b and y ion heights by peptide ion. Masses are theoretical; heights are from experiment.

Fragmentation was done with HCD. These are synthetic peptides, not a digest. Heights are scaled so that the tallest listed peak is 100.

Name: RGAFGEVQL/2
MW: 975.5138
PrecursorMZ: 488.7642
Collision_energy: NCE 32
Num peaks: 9
132.102 15 y1
260.160 4 y2
285.167 1 b3
309.653 2 b6++
432.235 5 b4
489.257 11 b5
618.299 100 b6
717.368 34 b7
845.426 16 b8

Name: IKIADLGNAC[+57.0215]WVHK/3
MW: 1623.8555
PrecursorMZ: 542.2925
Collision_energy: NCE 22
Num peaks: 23
147.113 3 y1
242.186 19 b2
284.172 3 y2
355.270 4 b3
383.240 1 y3
400.697 2 y6++
413.245 3 b8++
448.764 1 b9++
457.719 2 y7++
486.229 3 y8++
541.334 4 b5
542.771 24 y9++
569.319 3 y4
600.285 7 y10++
635.803 23 y11++
692.346 100 y12++
729.350 5 y5
739.882 4 b13++
756.393 9 y13++
800.387 2 y6
825.483 1 b8
914.430 1 y7
971.452 2 y8

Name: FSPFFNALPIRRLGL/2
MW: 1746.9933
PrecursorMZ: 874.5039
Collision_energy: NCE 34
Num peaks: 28
132.102 3 y1
235.108 14 b2
332.160 22 b3
412.777 6 y7++
458.309 23 y4
469.319 5 y8++
479.229 15 b4
504.837 8 y9++
561.859 8 y10++
614.410 5 y5
626.297 6 b5
635.393 11 y11++
708.927 5 y12++
723.904 14 b12++
757.454 100 y13++
780.446 3 b13++
800.970 31 y14++
808.957 15 b14++
811.377 6 b7
824.547 26 y7
924.461 5 b8
937.631 9 y8
1008.668 8 y9
1122.711 12 y10
1269.779 9 y11
1290.699 5 b11
1416.847 5 y12
1513.900 5 y13

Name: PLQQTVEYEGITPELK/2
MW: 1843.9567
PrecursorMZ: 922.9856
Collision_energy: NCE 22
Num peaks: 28
147.113 9 y1
211.144 12 b2
260.197 17 y2
339.203 49 b3
467.261 35 b4
486.292 100 y4
568.309 29 b5
587.340 73 y5
667.377 34 b6
700.424 5 y6
757.445 38 y7
796.420 28 b7
817.917 38 y14++
874.459 6 y15++
886.488 30 y8
959.483 16 b8
1049.551 37 y9
1088.526 19 b9
1145.547 7 b10
1178.594 66 y10
1258.631 33 b11
1277.662 35 y11
1359.679 37 b12
1378.710 37 y12
1506.769 26 y13
1585.774 4 b14
1634.827 6 y14
1698.859 1 b15

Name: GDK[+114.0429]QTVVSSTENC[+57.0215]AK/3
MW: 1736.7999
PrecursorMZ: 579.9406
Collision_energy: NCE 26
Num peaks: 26
147.113 4 y1
173.056 1 b2
218.150 1 y2
322.654 5 b5++
361.661 5 y6++
372.188 15 b6++
378.181 4 y3
405.177 6 y7++
415.194 5 b3
421.722 11 b7++
448.693 6 y8++
465.238 6 b8++
492.223 13 y4
498.227 9 y9++
543.252 6 b4
621.266 28 y5
644.300 28 b5
722.314 35 y6
743.368 67 b6
783.383 2 y13++
809.346 43 y7
842.437 17 b7
896.378 100 y8
929.469 4 b8
995.446 40 y9
1094.515 1 y10

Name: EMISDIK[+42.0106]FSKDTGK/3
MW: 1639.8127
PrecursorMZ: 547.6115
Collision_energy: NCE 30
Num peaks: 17
147.113 3 y1
204.134 3 y2
261.090 7 b2
305.182 11 y3
391.706 1 y7++
420.209 3 y4
476.759 11 y8++
533.301 18 y9++
548.304 2 y5
590.814 19 y10++
634.330 100 y11++
635.336 10 y6
690.872 33 y12++
756.392 2 y13++
782.404 16 y7
952.510 10 y8
1065.594 1 y9

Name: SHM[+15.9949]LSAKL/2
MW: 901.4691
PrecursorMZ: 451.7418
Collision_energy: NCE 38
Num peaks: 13
132.102 12 y1
225.098 100 b2
260.197 21 y2
286.628 2 b5++
331.234 5 y3
372.134 40 b3
408.226 2 y7++
418.266 8 y4
485.218 14 b4
531.350 4 y5
572.250 7 b5
643.287 3 b6
678.385 4 y6

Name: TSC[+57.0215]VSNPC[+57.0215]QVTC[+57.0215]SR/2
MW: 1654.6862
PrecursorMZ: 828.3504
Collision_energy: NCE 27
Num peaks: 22
175.119 2 y1
189.087 2 b2
262.151 4 y2
349.118 12 b3
422.182 8 y3
448.186 10 b4
504.223 7 y8++
523.229 25 y4
535.218 4 b5
561.245 2 y9++
622.298 11 y5
649.261 6 b6
734.310 6 y12++
750.356 6 y6
910.387 5 y7
1007.440 100 y8
1034.403 1 b9
1121.483 22 y9
1133.471 3 b10
1208.515 45 y10
1307.583 9 y11
1467.614 1 y12

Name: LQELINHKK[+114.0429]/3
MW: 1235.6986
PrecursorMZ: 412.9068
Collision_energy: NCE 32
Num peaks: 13
242.150 64 b2
261.156 24 y1
320.680 17 y4++
371.193 39 b3
377.222 25 y5++
389.251 84 y2
433.764 24 y6++
498.285 20 y7++
526.310 85 y3
562.315 10 y8++
640.353 100 y4
753.437 58 y5
866.521 26 y6

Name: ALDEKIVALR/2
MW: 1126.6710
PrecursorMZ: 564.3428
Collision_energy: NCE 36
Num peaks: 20
175.119 23 y1
185.128 28 b2
288.203 6 y2
300.155 28 b3
350.247 7 y6++
359.240 25 y3
414.769 7 y7++
429.198 6 b4
458.309 70 y4
472.282 20 y8++
528.824 11 y9++
557.293 4 b5
571.393 100 y5
670.377 7 b6
699.488 48 y6
769.445 3 b7
828.530 32 y7
840.483 1 b8
943.557 73 y8
1056.641 2 y9

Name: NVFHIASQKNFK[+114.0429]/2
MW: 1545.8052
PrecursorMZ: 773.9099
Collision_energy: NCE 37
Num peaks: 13
214.119 44 b2
261.156 100 y1
361.187 30 b3
408.224 76 y2
498.246 57 b4
593.820 13 y9++
611.330 18 b5
650.362 16 y4
682.367 13 b6
865.453 14 y6
936.490 39 y7
1049.574 21 y8
1186.633 20 y9

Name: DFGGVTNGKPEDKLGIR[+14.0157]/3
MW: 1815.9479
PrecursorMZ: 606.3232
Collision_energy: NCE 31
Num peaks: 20
189.135 5 y1
263.103 15 b2
320.124 6 b3
358.227 2 y6++
359.240 5 y3
377.146 13 b4
471.274 10 y8++
472.324 4 y4
476.214 3 b5
535.322 3 y9++
563.833 7 y10++
600.419 7 y5
620.854 11 y11++
671.378 41 y12++
715.446 3 y6
720.912 9 y13++
749.423 17 y14++
777.934 100 y15++
941.541 42 y8
1126.658 3 y10

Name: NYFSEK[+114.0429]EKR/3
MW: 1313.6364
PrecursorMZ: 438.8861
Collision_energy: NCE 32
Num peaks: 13
175.119 29 y1
278.114 6 b2
303.214 41 y2
337.701 14 y4++
402.222 9 y5++
432.257 19 y3
445.738 100 y6++
519.272 95 y7++
600.804 10 y8++
674.394 27 y4
803.437 20 y5
890.469 46 y6
1037.537 5 y7

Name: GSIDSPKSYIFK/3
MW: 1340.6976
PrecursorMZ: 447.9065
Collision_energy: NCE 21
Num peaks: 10
145.061 11 b2
147.113 2 y1
294.181 2 y2
441.758 5 y7++
485.274 14 y8++
542.787 67 y9++
599.329 100 y10++
642.845 4 y11++
657.361 2 y5
882.508 1 y7